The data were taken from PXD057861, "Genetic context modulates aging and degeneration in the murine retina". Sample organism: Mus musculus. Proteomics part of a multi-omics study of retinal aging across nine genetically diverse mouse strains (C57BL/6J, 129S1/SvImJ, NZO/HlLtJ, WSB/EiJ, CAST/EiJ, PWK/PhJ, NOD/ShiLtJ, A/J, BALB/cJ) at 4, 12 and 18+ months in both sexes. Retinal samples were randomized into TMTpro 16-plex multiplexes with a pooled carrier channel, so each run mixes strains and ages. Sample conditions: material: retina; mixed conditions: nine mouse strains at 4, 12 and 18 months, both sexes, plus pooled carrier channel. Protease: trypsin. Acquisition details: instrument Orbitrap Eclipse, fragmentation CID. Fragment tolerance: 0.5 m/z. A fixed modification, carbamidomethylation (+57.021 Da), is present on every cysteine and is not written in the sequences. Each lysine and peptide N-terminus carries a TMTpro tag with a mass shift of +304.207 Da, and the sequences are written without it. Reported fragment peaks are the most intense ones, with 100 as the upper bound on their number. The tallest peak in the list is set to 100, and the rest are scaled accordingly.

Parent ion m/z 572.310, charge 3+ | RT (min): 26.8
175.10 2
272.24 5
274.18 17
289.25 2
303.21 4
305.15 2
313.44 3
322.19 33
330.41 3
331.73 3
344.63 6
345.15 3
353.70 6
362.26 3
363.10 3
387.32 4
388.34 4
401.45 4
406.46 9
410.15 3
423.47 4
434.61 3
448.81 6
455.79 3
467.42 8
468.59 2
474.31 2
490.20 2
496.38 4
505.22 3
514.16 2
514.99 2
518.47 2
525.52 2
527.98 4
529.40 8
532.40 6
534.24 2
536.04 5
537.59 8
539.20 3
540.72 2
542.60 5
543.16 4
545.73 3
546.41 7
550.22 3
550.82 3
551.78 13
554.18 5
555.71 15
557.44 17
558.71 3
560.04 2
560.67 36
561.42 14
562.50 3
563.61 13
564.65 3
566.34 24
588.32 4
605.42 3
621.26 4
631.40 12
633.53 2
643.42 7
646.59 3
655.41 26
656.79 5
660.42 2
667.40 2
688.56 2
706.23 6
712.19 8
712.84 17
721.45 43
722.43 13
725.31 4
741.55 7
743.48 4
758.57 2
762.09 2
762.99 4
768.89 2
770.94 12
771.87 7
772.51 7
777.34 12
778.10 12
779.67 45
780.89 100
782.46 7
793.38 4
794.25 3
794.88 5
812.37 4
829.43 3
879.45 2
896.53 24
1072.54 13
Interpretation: TPAGPGTADSQRPR - probable
Mods: only the fixed ones; Formula: C65[13C]7H120N22[15N]2O24; Organism: Mus musculus
Explained peaks: 322.19 [y5 2+] | 655.41 [y13 2+] | 566.34 [p-H2O 3+] | 1072.54 [b9] | 770.94 [b13 2+] | 631.40 [b4] | 406.46 [b1 or y7-H2O 2+] | 643.42 [y5] | 546.41 [a3] | 272.24 [y2] | 829.43 [y7] | 175.10 [y1]